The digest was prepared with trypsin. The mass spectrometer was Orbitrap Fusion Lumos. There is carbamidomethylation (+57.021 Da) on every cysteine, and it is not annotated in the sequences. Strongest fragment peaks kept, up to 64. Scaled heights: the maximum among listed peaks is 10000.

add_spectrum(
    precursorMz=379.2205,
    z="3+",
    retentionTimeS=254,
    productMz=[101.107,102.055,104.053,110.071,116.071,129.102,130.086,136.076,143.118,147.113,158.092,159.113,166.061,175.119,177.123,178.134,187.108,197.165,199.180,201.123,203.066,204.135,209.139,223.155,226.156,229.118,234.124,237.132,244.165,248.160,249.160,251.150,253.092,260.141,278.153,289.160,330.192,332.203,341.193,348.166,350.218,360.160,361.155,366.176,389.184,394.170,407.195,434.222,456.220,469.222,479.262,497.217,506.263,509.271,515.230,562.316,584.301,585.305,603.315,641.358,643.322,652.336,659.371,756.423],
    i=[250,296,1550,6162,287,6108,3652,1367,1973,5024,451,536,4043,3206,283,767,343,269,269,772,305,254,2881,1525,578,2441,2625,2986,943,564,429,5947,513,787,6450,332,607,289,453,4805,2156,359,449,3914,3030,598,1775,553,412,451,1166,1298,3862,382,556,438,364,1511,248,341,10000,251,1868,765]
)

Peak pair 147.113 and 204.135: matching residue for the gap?
The observed gap, 57.022, agrees with the residue mass of glycine (G), 57.021.

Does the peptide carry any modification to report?
None to report.

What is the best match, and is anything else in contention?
{"KLLEPVDHGK": "99%"}

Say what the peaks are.
101.107 (a1), 102.055 (imm. E), 110.071 (imm. H), 129.102 (y1-H2O), 130.086 (y1-NH3), 147.113 (y1), 187.108 (y2-NH3), 204.135 (y2), 278.153 (y5²⁺), 332.203 (b6-NH3²⁺), 341.193 (y3), 456.220 (y4), 652.336 (y6)

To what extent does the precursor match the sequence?
The error is 0.0 ppm, given a calculated m/z of 379.2205.

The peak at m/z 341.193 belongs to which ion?
Ion: y3. m/z: 341.193. Corresponds to the last 3 residues (HGK), charge 1+.

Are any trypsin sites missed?
Number missed: 1, directly after K1.